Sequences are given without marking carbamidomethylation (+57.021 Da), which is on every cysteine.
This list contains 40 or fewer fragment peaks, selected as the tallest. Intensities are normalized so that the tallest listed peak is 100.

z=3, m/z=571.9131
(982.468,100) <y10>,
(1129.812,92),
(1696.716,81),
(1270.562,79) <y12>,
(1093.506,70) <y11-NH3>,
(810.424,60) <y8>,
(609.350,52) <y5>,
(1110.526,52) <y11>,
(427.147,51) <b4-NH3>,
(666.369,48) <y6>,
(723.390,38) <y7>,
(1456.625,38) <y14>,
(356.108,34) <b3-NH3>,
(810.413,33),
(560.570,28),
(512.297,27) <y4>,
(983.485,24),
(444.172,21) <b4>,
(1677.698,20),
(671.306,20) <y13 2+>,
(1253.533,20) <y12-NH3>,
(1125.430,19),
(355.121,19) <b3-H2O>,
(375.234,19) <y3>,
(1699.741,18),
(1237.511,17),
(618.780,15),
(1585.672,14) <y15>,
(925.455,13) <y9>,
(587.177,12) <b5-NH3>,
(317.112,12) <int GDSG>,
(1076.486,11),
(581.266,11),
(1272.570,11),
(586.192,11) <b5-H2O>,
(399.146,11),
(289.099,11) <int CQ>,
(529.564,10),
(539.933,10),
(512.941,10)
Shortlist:
#1 QEDACQGDSGGPHVTR - very strong
Theoretical neutral mass: 1712.7173 Da
Backbone bonds with an ion: 13 of 15
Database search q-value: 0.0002
Protein match: Coagulation factor X (F10, P00742)
Observed mass: 1712.717 Da

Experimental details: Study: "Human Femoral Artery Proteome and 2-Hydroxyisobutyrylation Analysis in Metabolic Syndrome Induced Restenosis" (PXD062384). The biological material was derived from Homo sapiens. Proteins were cut into peptides with trypsin. Analysis was carried out on timsTOF Pro. Peaks come from MaxQuant's processed lists, in which most multiply charged fragments are given as 1+.